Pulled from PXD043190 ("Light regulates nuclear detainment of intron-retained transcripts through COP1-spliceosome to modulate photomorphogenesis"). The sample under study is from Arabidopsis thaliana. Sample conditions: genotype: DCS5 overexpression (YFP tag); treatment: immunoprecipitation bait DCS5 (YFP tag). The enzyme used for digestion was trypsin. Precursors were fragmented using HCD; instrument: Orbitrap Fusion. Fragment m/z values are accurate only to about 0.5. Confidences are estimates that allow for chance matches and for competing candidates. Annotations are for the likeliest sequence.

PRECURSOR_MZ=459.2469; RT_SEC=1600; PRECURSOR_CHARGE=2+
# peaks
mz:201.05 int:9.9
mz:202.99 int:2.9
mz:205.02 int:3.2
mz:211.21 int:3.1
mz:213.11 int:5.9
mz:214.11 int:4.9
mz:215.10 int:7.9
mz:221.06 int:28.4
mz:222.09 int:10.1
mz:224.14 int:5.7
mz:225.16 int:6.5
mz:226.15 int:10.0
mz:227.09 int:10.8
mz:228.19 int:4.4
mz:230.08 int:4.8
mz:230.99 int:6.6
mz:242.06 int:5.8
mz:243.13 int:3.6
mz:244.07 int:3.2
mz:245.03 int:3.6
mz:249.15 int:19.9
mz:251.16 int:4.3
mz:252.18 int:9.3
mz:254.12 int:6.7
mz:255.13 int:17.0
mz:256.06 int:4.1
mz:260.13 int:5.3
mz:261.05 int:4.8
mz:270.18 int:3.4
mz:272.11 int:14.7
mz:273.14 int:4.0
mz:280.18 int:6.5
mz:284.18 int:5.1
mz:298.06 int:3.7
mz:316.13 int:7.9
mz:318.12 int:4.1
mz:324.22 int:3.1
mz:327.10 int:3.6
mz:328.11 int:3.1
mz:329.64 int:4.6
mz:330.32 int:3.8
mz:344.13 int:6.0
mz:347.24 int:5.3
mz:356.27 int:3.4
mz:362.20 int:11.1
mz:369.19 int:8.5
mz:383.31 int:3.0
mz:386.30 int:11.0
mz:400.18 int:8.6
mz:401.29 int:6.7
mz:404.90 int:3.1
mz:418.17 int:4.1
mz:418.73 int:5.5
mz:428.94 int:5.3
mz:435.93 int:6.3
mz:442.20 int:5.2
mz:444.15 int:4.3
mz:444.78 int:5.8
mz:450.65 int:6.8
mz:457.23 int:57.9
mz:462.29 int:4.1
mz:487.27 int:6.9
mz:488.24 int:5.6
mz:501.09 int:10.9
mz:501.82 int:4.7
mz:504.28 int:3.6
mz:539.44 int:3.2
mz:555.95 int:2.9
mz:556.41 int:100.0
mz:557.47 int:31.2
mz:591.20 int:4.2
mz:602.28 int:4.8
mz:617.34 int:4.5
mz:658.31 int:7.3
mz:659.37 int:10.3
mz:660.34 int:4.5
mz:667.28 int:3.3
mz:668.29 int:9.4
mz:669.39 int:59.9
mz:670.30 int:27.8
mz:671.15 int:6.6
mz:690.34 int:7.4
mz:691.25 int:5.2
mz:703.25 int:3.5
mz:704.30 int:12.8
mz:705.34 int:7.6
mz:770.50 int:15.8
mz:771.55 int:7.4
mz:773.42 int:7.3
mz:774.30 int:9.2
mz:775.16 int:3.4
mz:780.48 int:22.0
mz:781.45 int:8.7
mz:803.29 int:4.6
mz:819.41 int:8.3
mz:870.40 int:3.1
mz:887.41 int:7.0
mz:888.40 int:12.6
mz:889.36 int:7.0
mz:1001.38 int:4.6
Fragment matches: 272.11 y2 +PR, 386.30 y3 +N, 457.23 y4 +A, 556.41 y5 +V, 669.39 y6 +I, 770.50 y7 +T, 249.15 b2 +M(ox)T, 362.20 b3 +I, 255.13 y2-NH3, 369.19 y3-NH3, 344.13 b3-H2O, 221.06 a2, 557.47 y5 13C, 670.30 y6 13C, 771.55 y7 13C
Peptide matches:
  M(ox)TIVANPR: very strong
Modified residues: oxidation on M1 | Elemental formula: C38H68N12O12S | Error: -0.9 ppm | Intensity explained: 45% | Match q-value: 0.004 | Measured neutral mass: 916.479 Da | Stretches of unproven order: P7-R8